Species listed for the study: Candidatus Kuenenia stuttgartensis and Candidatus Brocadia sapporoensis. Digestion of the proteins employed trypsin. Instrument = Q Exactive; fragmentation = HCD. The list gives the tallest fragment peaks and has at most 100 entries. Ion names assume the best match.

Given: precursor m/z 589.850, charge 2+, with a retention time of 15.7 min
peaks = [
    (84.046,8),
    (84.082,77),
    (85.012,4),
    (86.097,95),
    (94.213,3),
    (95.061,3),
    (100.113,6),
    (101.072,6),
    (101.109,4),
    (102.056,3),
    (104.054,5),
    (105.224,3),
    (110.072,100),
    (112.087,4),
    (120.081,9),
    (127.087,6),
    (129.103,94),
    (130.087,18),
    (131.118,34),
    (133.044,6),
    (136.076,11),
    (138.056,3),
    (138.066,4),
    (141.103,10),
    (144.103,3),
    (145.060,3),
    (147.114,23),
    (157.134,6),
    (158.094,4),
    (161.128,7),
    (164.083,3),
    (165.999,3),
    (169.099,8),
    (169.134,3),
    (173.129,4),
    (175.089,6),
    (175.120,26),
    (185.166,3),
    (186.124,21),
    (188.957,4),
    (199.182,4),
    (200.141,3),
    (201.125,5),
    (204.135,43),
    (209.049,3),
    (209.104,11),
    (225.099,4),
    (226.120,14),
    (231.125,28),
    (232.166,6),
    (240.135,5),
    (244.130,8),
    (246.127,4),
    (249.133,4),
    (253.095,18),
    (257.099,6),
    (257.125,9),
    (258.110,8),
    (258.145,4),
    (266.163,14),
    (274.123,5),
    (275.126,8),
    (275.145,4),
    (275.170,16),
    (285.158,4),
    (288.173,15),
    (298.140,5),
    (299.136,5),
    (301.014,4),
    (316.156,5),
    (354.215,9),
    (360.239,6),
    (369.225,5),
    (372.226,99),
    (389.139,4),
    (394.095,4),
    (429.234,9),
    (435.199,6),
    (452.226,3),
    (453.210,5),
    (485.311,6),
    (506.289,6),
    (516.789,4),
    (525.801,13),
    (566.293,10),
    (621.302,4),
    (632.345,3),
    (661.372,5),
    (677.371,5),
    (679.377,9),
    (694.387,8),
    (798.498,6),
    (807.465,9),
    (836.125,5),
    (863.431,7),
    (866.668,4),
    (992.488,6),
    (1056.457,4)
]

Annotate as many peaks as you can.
[(147.11, "y1"), (204.14, "y2"), (275.17, "y3"), (372.23, "y4"), (485.31, "y5"), (798.50, "y8"), (525.80, "y10++"), (266.16, "b2"), (694.39, "b6"), (807.47, "b7"), (516.79, "b10++"), (129.10, "y1-H2O"), (130.09, "y1-NH3"), (186.12, "y2-H2O"), (258.15, "y3-NH3"), (354.22, "y4-H2O"), (249.13, "b2-NH3"), (677.37, "b6-NH3"), (101.11, "a1"), (226.12, "int PAG"), (429.23, "int DTVL"), (453.21, "int HDTV"), (84.08, "immonium K-NH3"), (86.10, "immonium L/I"), (110.07, "immonium H")]

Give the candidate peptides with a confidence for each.
1) KHDTVLIPAGK	99%